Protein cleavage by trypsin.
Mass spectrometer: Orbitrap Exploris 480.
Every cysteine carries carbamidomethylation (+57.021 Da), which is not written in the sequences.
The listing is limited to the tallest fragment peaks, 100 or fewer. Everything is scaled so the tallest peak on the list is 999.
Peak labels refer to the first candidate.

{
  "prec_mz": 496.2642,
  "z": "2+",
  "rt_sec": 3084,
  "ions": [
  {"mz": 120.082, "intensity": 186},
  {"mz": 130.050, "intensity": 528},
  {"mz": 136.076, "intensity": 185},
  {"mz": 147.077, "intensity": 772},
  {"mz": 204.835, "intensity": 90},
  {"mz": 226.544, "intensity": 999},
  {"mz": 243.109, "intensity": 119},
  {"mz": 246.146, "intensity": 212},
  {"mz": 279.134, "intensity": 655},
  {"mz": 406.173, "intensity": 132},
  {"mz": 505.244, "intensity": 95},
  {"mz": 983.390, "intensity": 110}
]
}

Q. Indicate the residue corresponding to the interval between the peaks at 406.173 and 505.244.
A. Observed 99.071, residue mass 99.068, matched to valine (V).

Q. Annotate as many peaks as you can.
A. 147.08 [y1], 246.15 [y2], 406.17 [b4], 505.24 [b5], 130.05 [y1-NH3], 243.11 [int(GGQ)], 136.08 [immonium Y]

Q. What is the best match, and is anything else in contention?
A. YGGQVLQVQ
Certainty: 99%

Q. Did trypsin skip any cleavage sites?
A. No missed sites.

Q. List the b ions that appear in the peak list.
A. b4 and b5.

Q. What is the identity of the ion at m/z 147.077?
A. Peak m/z 147.077 -> y1: the last residue (Q), charge 1+.